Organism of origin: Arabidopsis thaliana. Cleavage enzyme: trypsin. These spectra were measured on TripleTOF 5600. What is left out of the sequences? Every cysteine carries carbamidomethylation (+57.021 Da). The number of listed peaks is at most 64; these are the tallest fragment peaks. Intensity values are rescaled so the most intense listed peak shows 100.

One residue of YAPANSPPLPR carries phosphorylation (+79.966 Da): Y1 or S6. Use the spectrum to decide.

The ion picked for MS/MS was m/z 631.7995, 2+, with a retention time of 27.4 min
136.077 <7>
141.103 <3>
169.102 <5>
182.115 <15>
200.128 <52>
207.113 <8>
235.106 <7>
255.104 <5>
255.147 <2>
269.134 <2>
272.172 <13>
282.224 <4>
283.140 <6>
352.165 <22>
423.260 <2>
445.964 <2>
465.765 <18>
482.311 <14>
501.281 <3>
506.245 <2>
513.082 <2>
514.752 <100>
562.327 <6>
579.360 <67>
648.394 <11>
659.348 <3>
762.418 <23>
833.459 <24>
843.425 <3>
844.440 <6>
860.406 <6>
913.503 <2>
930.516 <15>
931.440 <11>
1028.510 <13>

When tested against b2 at 235.106, y9++ at 514.752 and y8 at 931.440, the placement at S6 holds and the placement at Y1 does not. The position is S6, as in YAPANS[Phospho]PPLPR.

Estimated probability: 0.99
Assigned peaks:
  272.172 y2 +PR
  482.311 y4 +PL
  579.360 y5 +P
  860.406 y7 +NS[Phospho]
  931.440 y8 +A
  514.752 y9++ +P
  235.106 b2 +YA
  255.147 y2-NH3
  762.418 y7-H3PO4
  833.459 y8-H3PO4
  930.516 y9-H3PO4
  465.765 y9-H3PO4++
  506.245 y9-NH3++
  501.281 y10-H3PO4++
  207.113 a2
  283.140 internal-PAN
  136.077 imm Y